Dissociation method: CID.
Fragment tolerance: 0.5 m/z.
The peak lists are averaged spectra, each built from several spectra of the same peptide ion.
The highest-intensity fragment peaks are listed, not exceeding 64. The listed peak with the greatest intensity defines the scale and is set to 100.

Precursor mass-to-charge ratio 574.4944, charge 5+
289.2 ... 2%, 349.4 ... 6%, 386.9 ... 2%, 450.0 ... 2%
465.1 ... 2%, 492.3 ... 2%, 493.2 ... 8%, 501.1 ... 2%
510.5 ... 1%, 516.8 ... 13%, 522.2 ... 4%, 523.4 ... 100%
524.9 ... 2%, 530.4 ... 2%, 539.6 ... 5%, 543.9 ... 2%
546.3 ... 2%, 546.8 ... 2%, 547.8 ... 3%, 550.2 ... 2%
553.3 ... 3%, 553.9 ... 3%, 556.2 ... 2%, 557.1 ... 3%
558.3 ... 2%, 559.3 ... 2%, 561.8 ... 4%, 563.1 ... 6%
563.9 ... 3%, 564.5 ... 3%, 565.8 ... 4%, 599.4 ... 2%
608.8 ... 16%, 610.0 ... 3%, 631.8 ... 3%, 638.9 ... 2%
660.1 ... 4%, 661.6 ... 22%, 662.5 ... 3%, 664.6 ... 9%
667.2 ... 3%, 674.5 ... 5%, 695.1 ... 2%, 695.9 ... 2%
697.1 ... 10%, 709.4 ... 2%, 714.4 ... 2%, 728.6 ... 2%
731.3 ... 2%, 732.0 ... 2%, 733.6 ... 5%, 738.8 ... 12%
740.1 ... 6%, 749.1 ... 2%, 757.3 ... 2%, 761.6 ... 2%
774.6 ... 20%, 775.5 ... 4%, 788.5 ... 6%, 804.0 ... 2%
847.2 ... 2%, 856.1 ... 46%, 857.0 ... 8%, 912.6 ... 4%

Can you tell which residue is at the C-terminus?
R, that is, arginine.

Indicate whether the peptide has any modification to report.
No, none.

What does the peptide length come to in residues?
It contains 25 residues.

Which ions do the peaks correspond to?
289.2,y2
664.6,y5
523.4,y8(2+)
661.6,y10(2+)
697.1,y11(2+)
761.6,y12(2+)
674.5,b13(2+)
738.8,b14(2+)
493.2,b14(3+)
774.6,b15(2+)
516.8,b15(3+)
856.1,b16(2+)
912.6,b17(2+)
608.8,b17(3+)

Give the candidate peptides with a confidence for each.
1) TIYVGHKEPPPGAEAYIPQRYPDNR | 99%